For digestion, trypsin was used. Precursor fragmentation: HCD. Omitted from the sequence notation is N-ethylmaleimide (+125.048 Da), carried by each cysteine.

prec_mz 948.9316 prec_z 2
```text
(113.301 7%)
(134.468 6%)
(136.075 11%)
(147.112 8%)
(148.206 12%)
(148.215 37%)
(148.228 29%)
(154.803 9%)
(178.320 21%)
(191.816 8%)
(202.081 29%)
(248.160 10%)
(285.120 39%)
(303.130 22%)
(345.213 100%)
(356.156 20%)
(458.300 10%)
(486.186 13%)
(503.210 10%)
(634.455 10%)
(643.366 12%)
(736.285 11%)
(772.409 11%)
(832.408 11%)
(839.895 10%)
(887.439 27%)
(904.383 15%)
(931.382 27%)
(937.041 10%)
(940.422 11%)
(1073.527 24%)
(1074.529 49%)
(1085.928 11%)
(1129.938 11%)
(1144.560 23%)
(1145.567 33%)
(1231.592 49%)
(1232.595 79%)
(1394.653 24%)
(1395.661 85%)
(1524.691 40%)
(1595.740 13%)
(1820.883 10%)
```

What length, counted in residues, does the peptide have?
A total of 17 residues.

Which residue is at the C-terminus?
K, that is, lysine.

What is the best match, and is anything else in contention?
SNTAEYSAWDEQGLPTK - secure, 99%

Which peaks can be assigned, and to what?
147.112 y1+ +K, 248.160 y2+ +T, 345.213 y3+ +P, 458.300 y4+ +L, 643.366 y6+ +QG, 772.409 y7+ +E, 887.439 y8+ +D, 1073.527 y9+ +W, 1144.560 y10+ +A, 1231.592 y11+ +S, 1394.653 y12+ +Y, 202.081 b2+ +SN, 303.130 b3+ +T, 503.210 b5+ +AE, 839.895 y15-NH3++, 285.120 b3-H2O+, 356.156 b4-H2O+, 486.186 b5-NH3+, 736.285 b7-NH3+, 940.422 precursor-NH3++, 136.075 imm(Y)

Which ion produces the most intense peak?
m/z 345.213 is assigned as y3+, that is, the last 3 residues (PTK), charge 1+.

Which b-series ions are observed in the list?
b2, b3 and b5.